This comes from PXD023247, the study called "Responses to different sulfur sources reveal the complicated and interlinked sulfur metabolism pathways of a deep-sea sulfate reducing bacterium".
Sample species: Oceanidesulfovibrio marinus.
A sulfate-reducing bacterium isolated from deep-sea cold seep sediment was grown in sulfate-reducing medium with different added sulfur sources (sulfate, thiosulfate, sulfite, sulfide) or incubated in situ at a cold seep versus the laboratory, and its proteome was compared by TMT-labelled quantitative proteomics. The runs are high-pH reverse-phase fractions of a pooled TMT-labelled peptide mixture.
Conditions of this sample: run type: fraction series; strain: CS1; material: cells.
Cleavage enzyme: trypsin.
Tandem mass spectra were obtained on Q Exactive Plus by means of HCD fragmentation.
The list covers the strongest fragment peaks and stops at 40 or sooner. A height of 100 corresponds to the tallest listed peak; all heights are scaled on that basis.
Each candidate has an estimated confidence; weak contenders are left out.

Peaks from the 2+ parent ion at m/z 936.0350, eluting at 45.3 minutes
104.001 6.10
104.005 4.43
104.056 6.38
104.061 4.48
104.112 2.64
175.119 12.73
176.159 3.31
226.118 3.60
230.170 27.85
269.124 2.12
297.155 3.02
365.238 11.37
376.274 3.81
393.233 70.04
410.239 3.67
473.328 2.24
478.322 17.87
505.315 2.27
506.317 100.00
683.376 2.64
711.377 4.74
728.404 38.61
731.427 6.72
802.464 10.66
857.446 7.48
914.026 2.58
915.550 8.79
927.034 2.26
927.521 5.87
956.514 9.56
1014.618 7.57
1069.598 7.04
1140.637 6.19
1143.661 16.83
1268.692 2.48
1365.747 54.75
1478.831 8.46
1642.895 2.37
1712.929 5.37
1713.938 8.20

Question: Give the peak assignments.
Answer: [(175.119, "y1"), (226.118, "PQ internal"), (230.170, "intact tag"), (269.124, "PGN internal"), (297.155, "PQA internal"), (365.238, "a1"), (393.233, "b1"), (410.239, "LPQA internal"), (478.322, "a2"), (506.317, "b2"), (683.376, "y13++"), (711.377, "y7-NH3"), (728.404, "y7"), (731.427, "b4"), (802.464, "b5"), (857.446, "y8"), (915.550, "b6"), (927.034, "precursor-H2O++"), (927.521, "precursor-NH3++"), (956.514, "y9"), (1014.618, "b7"), (1069.598, "y10"), (1140.637, "y11"), (1143.661, "b8"), (1268.692, "y12"), (1365.747, "y13"), (1478.831, "y14")]

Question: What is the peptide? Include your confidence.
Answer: (+229.16)-YLPQAIVEPGNLTAR
Posterior probability: 99%

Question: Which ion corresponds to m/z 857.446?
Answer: Peak m/z 857.446 -> y8: the last 8 residues (EPGNLTAR), charge 1+.

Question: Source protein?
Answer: Alcohol dehydrogenase (DQK91_04400, A0A6P1ZLB7), residues 241 to 255.

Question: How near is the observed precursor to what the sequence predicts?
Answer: The theoretical m/z is 936.0330, which gives an error of +2.1 ppm.

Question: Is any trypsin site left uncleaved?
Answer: Missed cleavages: none.